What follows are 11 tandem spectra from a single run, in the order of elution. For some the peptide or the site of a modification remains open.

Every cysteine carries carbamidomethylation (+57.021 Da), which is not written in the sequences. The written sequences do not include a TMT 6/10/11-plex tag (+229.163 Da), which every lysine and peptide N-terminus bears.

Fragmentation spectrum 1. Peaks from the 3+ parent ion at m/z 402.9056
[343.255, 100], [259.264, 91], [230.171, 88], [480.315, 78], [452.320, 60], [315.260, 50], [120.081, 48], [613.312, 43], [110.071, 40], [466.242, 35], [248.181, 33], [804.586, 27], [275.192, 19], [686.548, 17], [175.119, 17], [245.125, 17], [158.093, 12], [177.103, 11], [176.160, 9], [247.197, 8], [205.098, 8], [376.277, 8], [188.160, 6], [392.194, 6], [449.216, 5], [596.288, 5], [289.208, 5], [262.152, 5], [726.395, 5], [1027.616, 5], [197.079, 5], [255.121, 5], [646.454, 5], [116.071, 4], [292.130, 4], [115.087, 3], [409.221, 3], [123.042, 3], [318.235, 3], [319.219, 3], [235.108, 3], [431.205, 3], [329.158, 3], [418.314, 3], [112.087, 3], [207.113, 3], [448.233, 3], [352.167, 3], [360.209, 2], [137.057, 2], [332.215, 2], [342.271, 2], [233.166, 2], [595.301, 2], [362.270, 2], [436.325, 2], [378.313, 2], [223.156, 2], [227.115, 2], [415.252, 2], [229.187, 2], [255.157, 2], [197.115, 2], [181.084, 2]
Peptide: IHIFGFSR via the M+1 peak
Estimated probability: 0.99
Protein: Uncharacterized peptidase YtmA (ytmA, O34493) | Measured neutral mass: 1205.695 Da (M+1 peak)
What each peak is: 175.119 (y1), 262.152 (y2), 409.221 (y3), 466.242 (y4), 613.312 (y5), 726.395 (y6), 343.255 (b1), 480.315 (b2), 158.093 (y1-NH3), 245.125 (y2-NH3), 392.194 (y3-NH3), 448.233 (y4-H2O), 449.216 (y4-NH3), 595.301 (y5-H2O), 596.288 (y5-NH3), 315.260 (a1), 452.320 (a2), 177.103 (internal-FG-CO), 205.098 (internal-FG), 207.113 (internal-FS-CO), 235.108 (internal-FS), 292.130 (internal-GFS), 352.167 (internal-FGF), 110.071 (imm H), 112.087 (imm R-NH3), 120.081 (imm F), 230.171 (cleaved tag)

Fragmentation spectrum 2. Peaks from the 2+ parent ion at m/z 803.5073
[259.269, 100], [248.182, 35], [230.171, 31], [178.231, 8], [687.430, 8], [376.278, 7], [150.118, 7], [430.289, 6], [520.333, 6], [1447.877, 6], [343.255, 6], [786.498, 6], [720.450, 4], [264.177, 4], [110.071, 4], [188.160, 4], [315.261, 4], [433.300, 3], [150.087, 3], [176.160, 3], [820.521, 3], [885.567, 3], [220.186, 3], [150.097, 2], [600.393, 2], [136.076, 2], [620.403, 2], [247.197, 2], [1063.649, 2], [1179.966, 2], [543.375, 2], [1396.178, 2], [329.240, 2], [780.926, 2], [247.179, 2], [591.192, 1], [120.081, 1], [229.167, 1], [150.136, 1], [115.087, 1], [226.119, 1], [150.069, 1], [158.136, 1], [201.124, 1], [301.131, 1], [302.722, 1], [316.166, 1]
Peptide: LSLGSVVTVSGK via the M+1 peak
Estimated probability: 0.99
Protein: ATP-dependent DNA helicase RecG (recG, O34942) | Measured neutral mass: 1605.000 Da (M+1 peak)
What each peak is: 376.278 (y1), 433.300 (y2), 520.333 (y3), 720.450 (y5), 343.255 (b1), 430.289 (b2), 543.375 (b3), 600.393 (b4), 687.430 (b5), 786.498 (b6), 885.567 (b7), 315.261 (a1), 230.171 (cleaved tag)

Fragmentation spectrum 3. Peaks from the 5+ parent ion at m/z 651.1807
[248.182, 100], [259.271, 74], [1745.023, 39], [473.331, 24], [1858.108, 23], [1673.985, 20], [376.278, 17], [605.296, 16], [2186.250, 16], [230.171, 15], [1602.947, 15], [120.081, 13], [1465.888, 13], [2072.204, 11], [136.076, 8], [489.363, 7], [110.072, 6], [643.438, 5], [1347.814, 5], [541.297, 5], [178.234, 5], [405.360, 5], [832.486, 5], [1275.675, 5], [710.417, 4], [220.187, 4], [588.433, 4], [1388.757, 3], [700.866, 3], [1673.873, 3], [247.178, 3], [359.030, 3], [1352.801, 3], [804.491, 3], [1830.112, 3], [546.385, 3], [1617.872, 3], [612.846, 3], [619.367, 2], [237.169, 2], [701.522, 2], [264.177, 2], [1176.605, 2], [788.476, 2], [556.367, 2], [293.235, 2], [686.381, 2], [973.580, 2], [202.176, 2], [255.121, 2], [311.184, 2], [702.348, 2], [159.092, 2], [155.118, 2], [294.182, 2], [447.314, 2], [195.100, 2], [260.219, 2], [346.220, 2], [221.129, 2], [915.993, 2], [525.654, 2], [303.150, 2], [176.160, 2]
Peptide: VDEHKLTALHAALVN(deam)GGAFLYVPK
Estimated probability: 0.70
Measured neutral mass: 3250.867 Da
What each peak is: 376.278 (y1), 473.331 (y2), 237.169 (y2^2), 1352.801 (b8), 1465.888 (b9), 1602.947 (b10), 1673.985 (b11), 1745.023 (b12), 1858.108 (b13), 2072.204 (b15), 710.417 (b16^3), 2186.250 (b17), 1830.112 (a13), 643.438 (internal-KLTA), 110.072 (imm H), 120.081 (imm F), 136.076 (imm Y), 230.171 (cleaved tag)

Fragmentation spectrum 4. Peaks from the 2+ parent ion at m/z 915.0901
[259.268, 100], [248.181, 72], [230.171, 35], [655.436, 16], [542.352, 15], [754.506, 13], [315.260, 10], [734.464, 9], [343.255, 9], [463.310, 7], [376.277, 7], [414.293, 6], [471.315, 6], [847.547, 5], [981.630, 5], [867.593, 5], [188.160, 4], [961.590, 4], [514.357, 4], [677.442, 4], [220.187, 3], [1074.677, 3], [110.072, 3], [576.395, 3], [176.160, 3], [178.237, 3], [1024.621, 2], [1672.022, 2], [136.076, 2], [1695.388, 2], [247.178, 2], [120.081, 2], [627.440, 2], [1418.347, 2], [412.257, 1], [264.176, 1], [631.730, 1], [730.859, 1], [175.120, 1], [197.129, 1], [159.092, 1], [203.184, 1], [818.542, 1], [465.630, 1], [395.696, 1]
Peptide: IAGALVLNIGTLSK via the M+1 peak
Estimated probability: 0.99
Protein: Hydroxyethylthiazole kinase (thiM, P39593) | Measured neutral mass: 1828.166 Da (M+1 peak)
What each peak is: 376.277 (y1), 463.310 (y2), 576.395 (y3), 677.442 (y4), 734.464 (y5), 847.547 (y6), 961.590 (y7), 1074.677 (y8), 343.255 (b1), 414.293 (b2), 471.315 (b3), 542.352 (b4), 655.436 (b5), 754.506 (b6), 867.593 (b7), 981.630 (b8), 315.260 (a1), 514.357 (a4), 627.440 (a5), 230.171 (cleaved tag)

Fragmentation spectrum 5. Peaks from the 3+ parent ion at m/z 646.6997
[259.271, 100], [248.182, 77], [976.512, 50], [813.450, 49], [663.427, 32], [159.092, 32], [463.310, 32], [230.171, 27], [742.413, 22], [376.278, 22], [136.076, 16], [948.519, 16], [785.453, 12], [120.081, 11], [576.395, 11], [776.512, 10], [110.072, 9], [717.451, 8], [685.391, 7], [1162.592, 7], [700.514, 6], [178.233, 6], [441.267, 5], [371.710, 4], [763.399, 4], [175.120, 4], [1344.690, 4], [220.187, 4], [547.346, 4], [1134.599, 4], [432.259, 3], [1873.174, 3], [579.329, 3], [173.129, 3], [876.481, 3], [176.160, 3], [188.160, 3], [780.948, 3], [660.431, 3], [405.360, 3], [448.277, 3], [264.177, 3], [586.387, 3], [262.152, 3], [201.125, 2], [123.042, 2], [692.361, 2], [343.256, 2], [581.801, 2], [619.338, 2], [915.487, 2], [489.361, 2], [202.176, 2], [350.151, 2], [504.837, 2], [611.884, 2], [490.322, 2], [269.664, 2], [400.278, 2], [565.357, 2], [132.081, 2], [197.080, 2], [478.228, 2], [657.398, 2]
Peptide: PGGPFGAYWLSLSK
Estimated probability: 0.99
Protein: Putative L,D-transpeptidase YkuD (ykuD, O34816) | Measured neutral mass: 1937.077 Da
What each peak is: 376.278 (y1), 463.310 (y2), 576.395 (y3), 663.427 (y4), 776.512 (y5), 441.267 (b3), 685.391 (b5), 742.413 (b6), 813.450 (b7), 976.512 (b8), 1162.592 (b9), 1344.690 (b11-H2O), 657.398 (a5), 785.453 (a7), 948.519 (a8), 1134.599 (a9), 173.129 (internal-LS-CO), 201.125 (internal-LS), 350.151 (internal-YW), 120.081 (imm F), 136.076 (imm Y), 159.092 (imm W), 230.171 (cleaved tag)

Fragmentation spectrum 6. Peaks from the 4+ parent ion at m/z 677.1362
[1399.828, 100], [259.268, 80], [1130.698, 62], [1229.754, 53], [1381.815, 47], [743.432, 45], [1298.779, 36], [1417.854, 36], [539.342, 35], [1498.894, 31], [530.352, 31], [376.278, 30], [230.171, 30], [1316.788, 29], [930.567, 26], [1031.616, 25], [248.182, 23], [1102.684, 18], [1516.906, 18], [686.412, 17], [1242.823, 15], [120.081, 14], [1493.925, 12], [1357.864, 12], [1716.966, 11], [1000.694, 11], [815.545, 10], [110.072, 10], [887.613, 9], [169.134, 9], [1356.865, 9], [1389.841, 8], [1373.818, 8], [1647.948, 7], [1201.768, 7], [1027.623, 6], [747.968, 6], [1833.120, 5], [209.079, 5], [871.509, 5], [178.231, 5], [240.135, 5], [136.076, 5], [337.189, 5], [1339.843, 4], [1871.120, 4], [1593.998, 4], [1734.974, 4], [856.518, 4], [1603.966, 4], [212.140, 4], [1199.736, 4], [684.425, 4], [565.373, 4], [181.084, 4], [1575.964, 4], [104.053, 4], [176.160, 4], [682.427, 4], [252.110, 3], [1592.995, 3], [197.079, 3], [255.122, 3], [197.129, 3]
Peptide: LKDDTVVSTVMSNLGFYK via the M+1 peak
Estimated probability: 0.98
Protein: Phosphoglucosamine mutase (glmM, O34824) | Measured neutral mass: 2704.516 Da (M+1 peak)
What each peak is: 376.278 (y1), 539.342 (y2), 686.412 (y3), 743.432 (y4), 856.518 (y5), 815.545 (b3), 930.567 (b4), 1031.616 (b5), 1130.698 (b6), 1229.754 (b7), 1316.788 (b8), 1516.906 (b10), 1647.948 (b11), 1734.974 (b12), 1298.779 (b8-H2O), 1399.828 (b9-H2O), 1498.894 (b10-H2O), 1716.966 (b12-H2O), 1201.768 (a7), 104.053 (imm M), 120.081 (imm F), 136.076 (imm Y), 230.171 (cleaved tag)

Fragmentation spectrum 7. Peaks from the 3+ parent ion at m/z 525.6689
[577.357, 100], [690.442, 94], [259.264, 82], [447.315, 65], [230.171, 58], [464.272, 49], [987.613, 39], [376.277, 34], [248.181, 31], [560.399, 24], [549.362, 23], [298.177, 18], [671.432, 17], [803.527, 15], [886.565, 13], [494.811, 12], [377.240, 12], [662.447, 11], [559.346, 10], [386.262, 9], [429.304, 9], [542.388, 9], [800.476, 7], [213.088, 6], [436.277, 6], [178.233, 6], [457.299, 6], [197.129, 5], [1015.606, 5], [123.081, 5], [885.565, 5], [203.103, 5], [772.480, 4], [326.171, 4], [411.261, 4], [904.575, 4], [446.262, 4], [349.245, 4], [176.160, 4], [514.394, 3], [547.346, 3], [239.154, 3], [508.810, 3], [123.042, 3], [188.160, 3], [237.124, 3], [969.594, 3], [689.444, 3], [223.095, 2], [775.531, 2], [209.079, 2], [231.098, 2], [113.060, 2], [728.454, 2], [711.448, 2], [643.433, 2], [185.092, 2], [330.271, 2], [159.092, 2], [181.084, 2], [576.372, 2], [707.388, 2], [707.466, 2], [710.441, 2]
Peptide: FSLLLT(-h2o)EIAK
Estimated probability: 0.55
Close rivals: FSLLLTE(-h2o)IAK, probability 0.35
Positional isomers that this scan does not fully resolve.
Protein: UPF0111 protein YkaA (ykaA, O34454) | Measured neutral mass: 1573.985 Da
What each peak is for the first candidate: 376.277 (y1), 447.315 (y2), 560.399 (y3), 689.444 (y4), 772.480 (y5), 885.565 (y6), 377.240 (b1), 464.272 (b2), 577.357 (b3), 690.442 (b4), 803.527 (b5), 886.565 (b6), 1015.606 (b7), 429.304 (y2-H2O), 542.388 (y3-H2O), 671.432 (y4-H2O), 446.262 (b2-H2O), 559.346 (b3-H2O), 349.245 (a1), 436.277 (a2), 549.362 (a3), 662.447 (a4), 775.531 (a5), 987.613 (a7), 185.092 (internal-T(-h2o)E-CO), 197.129 (internal-LT(-h2o)), 213.088 (internal-T(-h2o)E), 326.171 (internal-LT(-h2o)E), 230.171 (cleaved tag)

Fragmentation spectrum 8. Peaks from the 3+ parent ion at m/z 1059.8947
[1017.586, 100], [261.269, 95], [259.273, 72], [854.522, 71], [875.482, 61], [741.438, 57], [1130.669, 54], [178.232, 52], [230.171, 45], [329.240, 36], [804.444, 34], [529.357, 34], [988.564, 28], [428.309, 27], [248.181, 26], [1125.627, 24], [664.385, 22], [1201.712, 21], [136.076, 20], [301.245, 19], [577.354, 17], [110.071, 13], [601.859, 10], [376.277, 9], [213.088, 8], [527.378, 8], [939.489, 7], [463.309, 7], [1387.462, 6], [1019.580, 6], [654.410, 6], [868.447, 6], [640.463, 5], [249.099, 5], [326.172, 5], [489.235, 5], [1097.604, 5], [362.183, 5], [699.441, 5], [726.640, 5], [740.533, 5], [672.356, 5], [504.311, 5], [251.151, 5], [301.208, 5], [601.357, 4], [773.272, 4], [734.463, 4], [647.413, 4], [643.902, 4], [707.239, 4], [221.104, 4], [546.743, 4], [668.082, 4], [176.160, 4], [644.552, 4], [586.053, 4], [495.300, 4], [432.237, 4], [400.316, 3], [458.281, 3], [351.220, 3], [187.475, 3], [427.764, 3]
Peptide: VVTPDLYIACGISGAIQHLAGM(ox)SNSK via the M+1 peak
Estimated probability: 0.50
Close rivals: VVTPDLYIACGISGAIQ(deam)HLAGM(ox)SNSK, probability 0.50
The extra dalton could be deamidation or an isotope peak.
Protein: Electron transfer flavoprotein subunit alpha (etfA, P94551) | Measured neutral mass: 3176.662 Da (M+1 peak)
What each peak is for the first candidate: 376.277 (y1), 463.309 (y2), 577.354 (y3), 664.385 (y4), 868.447 (y6), 939.489 (y7), 329.240 (b1), 428.309 (b2), 529.357 (b3), 741.438 (b5), 854.522 (b6), 1017.586 (b7), 1130.669 (b8), 1201.712 (b9), 804.444 (y6-CH4SO), 875.482 (y7-CH4SO), 988.564 (y8-CH4SO), 1125.627 (y9-CH4SO), 301.245 (a1), 400.316 (a2), 213.088 (internal-PD), 251.151 (internal-HL), 326.172 (internal-PDL), 489.235 (internal-PDLY), 110.071 (imm H), 136.076 (imm Y), 230.171 (cleaved tag)

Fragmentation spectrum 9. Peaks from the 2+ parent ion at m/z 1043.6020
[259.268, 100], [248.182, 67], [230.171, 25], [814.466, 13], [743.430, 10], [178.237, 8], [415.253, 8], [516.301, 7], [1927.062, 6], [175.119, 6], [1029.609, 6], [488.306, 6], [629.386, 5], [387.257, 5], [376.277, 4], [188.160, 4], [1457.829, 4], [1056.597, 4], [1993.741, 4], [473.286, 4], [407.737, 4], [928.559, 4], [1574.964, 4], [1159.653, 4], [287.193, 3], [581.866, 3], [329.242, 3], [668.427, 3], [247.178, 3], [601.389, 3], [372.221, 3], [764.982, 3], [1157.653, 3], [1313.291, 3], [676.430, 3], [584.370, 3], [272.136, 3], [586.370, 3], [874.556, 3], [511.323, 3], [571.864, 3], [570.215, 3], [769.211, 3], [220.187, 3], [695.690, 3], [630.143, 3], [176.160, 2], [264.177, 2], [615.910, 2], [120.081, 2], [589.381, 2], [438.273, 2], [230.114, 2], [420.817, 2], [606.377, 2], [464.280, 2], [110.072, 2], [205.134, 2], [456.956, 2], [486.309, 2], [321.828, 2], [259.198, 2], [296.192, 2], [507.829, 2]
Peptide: GQTLNALETLTQLALNR via the M+1 peak
Estimated probability: 0.99
Protein: RNA-binding protein KhpB (khpB, Q01620) | Measured neutral mass: 2085.189 Da (M+1 peak)
What each peak is: 175.119 (y1), 473.286 (y4), 586.370 (y5), 928.559 (y8), 1029.609 (y9), 287.193 (b1), 415.253 (b2), 516.301 (b3), 629.386 (b4), 743.430 (b5), 814.466 (b6), 1056.597 (b8), 1157.653 (b9), 272.136 (y2-NH3), 259.198 (a1), 387.257 (a2), 488.306 (a3), 601.389 (a4), 230.171 (cleaved tag)

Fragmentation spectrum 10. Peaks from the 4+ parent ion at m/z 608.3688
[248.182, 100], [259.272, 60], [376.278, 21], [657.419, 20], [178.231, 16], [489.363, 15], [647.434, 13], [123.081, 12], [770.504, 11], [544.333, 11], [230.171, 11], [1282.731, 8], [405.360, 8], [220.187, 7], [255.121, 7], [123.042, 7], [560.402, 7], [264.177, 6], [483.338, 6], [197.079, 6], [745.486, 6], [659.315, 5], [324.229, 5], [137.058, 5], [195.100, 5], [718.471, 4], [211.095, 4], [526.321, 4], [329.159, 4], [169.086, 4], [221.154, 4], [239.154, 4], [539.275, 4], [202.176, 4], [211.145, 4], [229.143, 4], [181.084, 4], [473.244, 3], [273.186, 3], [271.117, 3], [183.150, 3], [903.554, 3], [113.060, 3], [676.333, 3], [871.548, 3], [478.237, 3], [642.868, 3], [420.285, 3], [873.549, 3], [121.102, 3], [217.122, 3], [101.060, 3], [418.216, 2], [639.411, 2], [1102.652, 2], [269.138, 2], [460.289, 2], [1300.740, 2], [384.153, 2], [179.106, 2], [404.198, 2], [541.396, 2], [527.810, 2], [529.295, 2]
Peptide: NVTILTNSLDIINAASALK via the M+1 peak
Estimated probability: 0.99
Protein: HTH-type transcriptional regulator IolR (iolR, P46337) | Measured neutral mass: 2429.446 Da (M+1 peak)
What each peak is: 376.278 (y1), 489.363 (y2), 560.402 (y3), 647.434 (y4), 718.471 (y5), 903.554 (y7), 544.333 (b3), 657.419 (b4), 770.504 (b5), 871.548 (b6), 1300.740 (b10), 526.321 (b3-H2O), 639.411 (b4-H2O), 1282.731 (b10-H2O), 230.171 (cleaved tag)

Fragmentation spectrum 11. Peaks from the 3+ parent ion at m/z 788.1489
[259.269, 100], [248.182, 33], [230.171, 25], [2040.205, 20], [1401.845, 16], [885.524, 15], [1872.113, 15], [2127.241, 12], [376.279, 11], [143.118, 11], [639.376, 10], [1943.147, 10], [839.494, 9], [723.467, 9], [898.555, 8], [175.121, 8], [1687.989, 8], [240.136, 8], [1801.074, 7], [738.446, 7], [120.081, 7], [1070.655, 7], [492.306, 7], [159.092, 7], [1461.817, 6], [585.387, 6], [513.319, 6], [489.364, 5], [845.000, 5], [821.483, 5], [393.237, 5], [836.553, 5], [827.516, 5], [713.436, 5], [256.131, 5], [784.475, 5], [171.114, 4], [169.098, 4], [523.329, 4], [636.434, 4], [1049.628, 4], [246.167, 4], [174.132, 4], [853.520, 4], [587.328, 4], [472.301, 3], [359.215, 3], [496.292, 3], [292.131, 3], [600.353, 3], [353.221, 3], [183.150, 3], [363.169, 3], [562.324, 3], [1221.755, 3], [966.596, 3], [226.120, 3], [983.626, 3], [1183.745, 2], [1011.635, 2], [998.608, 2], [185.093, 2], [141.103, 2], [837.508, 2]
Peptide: EIIIEAIEAALISAYKR via the M+1 peak
Estimated probability: 0.90
Protein: Transcription termination/antitermination protein NusA (nusA, P32727) | Measured neutral mass: 2361.425 Da (M+1 peak)
What each peak is: 175.121 (y1), 853.520 (y5), 966.596 (y6), 1221.755 (y9), 359.215 (b1), 472.301 (b2), 585.387 (b3), 827.516 (b5), 898.555 (b6), 1011.635 (b7), 1872.113 (y15-H2O), 230.171 (cleaved tag)

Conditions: Material from Bacillus subtilis PY79 was analysed. Experimental condition: strain: PY79; material: mature spores; extract: high pH reversed-phase peptide fraction; fraction: 8. The sample was digested using trypsin. Which instrument? Orbitrap Fusion.